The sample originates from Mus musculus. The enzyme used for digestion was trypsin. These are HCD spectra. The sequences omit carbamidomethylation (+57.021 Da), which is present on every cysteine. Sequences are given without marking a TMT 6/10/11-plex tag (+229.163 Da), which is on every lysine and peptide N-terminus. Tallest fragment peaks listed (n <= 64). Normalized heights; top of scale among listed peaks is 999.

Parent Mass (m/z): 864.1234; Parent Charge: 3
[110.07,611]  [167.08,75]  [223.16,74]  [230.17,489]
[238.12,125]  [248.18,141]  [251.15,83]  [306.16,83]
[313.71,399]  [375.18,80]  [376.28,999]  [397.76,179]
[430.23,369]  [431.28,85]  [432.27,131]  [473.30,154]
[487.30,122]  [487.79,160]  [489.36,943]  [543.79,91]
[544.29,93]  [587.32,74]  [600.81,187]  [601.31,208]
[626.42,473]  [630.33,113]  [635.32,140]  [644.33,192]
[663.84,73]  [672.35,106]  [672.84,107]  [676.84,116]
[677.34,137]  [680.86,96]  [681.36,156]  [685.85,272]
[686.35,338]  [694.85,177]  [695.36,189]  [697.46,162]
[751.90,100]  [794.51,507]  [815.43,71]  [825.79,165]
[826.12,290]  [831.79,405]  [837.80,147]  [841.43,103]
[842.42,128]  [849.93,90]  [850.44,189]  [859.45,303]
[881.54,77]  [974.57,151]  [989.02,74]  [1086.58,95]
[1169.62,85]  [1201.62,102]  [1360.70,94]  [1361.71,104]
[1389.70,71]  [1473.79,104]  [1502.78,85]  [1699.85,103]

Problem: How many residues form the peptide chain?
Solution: It has 19 residues.

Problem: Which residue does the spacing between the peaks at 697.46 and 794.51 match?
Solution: Here the gap is 97.05, a match for proline (P) with its residue mass of 97.05.

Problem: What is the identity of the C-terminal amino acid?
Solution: K, lysine.

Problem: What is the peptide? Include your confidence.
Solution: SRPSSDLNNSTLQS(ph)PAHLK
Probability correct: 0.85
Runners-up: SRPSSDLNNST(ph)LQSPAHLK, probability 0.05; SRPSSDLNNS(ph)TLQSPAHLK, probability 0.05
The doubt is over which residue is modified.

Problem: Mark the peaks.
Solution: 376.28 y1, 489.36 y2, 110.07 H immonium, 794.51 y5, 230.17 tag ion, 626.42 y3, 313.71 y3²⁺, 430.23 b6²⁺, 686.35 b11-H2O²⁺ 13C, 859.45 b6, 685.85 b11-H2O²⁺, 601.31 b9²⁺ 13C, 644.33 b10²⁺, 695.36 b11²⁺ 13C, 600.81 b9²⁺, 397.76 y5²⁺, 694.85 b11²⁺, 697.46 y4, 473.30 b2, 635.32 b10-H2O²⁺, 432.27 y6-H3PO4²⁺, 842.42 b6-NH3, 841.43 b6-H2O, 1086.58 b8, 544.29 b8²⁺ 13C, 543.79 b8²⁺, 849.93 b14-H3PO4²⁺, 251.15 int(HL), 306.16 int(PAH), 223.16 int(HL-CO), 815.43 b13²⁺